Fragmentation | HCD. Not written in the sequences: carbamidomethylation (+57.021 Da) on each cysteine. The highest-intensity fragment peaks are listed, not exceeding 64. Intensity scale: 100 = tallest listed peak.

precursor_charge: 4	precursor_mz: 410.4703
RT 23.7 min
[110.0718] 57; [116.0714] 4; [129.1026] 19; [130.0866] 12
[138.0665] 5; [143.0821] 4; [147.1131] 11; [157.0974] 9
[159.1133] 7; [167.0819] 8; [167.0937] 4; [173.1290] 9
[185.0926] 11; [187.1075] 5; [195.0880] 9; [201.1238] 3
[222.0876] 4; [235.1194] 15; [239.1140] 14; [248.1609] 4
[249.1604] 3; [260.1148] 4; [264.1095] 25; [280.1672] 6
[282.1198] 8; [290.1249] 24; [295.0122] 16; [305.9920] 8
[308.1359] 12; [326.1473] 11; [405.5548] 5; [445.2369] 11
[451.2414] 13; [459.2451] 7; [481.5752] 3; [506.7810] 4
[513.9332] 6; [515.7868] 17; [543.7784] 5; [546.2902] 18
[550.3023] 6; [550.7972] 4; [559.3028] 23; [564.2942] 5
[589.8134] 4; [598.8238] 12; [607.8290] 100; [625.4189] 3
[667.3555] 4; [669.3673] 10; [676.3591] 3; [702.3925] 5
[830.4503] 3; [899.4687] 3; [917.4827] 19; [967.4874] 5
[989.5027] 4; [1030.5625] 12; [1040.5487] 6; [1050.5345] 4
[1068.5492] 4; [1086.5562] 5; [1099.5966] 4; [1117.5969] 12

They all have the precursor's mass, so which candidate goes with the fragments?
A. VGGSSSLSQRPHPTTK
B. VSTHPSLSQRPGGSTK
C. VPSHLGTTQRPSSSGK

Best fit: B
Matching b and y ions: 4 for A, 17 for B and 3 for C.

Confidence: 99%
Ion assignments:
110.07 H immonium
116.07 y2-17^2
129.10 y1-18
130.09 y1-17
147.11 y1
157.10 internal PS-28
159.11 a2
167.08 internal PS-18
173.13 internal SL-28
185.09 internal PS
187.11 b2
201.12 internal SL
235.12 internal HP
239.11 internal TH
248.16 y2
308.14 internal STH-18
326.15 internal STH
405.55 y12^3
451.24 y13^3
459.25 y9^2
506.78 y10-18^2
513.93 y15^3
515.79 y10^2
546.29 y6
550.30 y11-18^2
559.30 y11^2
598.82 y12-18^2
607.83 y12^2
667.36 y13-18^2
669.37 internal PSLSQR
676.36 y13^2
702.39 y7
830.45 y8
899.47 y9-18
917.48 y9
1030.56 y10
1099.60 y11-18
1117.60 y11